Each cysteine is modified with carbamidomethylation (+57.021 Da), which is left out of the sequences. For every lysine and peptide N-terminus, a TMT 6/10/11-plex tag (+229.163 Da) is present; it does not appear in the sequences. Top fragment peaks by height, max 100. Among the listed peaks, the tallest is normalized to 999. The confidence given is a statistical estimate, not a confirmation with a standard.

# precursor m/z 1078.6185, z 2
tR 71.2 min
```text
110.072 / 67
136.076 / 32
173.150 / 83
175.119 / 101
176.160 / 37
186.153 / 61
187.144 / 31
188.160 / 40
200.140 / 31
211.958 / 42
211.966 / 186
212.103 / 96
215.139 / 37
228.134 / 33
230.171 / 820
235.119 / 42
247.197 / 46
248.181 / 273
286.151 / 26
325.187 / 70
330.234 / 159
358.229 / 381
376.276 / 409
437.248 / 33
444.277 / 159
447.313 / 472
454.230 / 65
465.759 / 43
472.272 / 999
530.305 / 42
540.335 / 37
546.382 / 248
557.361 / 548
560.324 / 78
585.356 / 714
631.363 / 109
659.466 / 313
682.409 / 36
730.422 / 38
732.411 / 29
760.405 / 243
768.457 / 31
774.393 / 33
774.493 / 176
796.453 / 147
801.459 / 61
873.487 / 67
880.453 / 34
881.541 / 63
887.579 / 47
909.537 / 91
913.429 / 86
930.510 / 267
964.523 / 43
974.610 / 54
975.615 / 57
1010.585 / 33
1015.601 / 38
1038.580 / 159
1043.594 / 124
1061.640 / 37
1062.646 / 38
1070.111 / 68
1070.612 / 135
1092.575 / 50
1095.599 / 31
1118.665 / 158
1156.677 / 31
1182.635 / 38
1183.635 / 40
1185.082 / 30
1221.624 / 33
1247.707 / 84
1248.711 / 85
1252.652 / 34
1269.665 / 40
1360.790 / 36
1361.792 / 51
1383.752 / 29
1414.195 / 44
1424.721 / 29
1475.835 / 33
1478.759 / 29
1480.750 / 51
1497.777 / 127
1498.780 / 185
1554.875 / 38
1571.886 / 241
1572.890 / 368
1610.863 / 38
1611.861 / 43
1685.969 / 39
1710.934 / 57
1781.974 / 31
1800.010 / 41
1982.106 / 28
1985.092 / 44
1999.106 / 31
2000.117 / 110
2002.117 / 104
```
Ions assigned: b2 at 472.272, intact tag at 230.171, b3 at 585.356, a3 at 557.361, y2 at 447.313, y1 at 376.276, b1 at 358.229, y13 iso1 at 1572.890, y4 at 659.466, y3 at 546.382, y13 at 1571.886, b12 iso1 at 1498.780, y5 at 774.493, b7 at 1038.580, a2 at 444.277, a1 at 330.234, y9 at 1118.665, b5 at 796.453, precursor-NH3²⁺ iso1 at 1070.612, b12 at 1497.777, internal PN at 212.103, b6 at 909.537, y10 iso1 at 1248.711, y10 at 1247.707, internal NLP at 325.187, precursor-NH3²⁺ at 1070.111, internal PNLE at 454.230, a6 at 881.541, y7 iso1 at 975.615, y7 at 974.610, b12-NH3 at 1480.750, y11 iso1 at 1361.792, y6 at 887.579, b13 iso1 at 1611.861, b9 iso1 at 1183.635, b10 at 1269.665, y8 iso1 at 1062.646, b9 at 1182.635, b13 at 1610.863, y8 at 1061.640, b4 at 682.409, y11 at 1360.790, internal NL at 228.134, a7 at 1010.585, y15-NH3 at 1781.974, internal NL-CO at 200.140, b8 at 1095.599, a5 at 768.457
Candidate peptides: {"QNLPNLEGSSIDIVAK": "99%"}
Modified residues: only the fixed ones; Calculated monoisotopic mass: 2155.2254 Da; Mass error: -1.4 ppm; Bonds covered: 15 of 15; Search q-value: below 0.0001; Protein match: Transketolase (Synpcc7942_0538, Q31QU9); Protein's organism: Synechococcus elongatus

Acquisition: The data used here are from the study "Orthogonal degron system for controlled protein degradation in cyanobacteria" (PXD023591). Derived from Synechococcus elongatus PCC 7942 = FACHB-805. Experimental condition: strain: PCC 7942; method: TMT labelling, nanoLC-MS/MS Q Exactive HF-X, HCD DDA; mixed conditions: uninduced, 2 h induced, 4 h induced degron system (3 replicates each). The protein sample was treated with trypsin for digestion.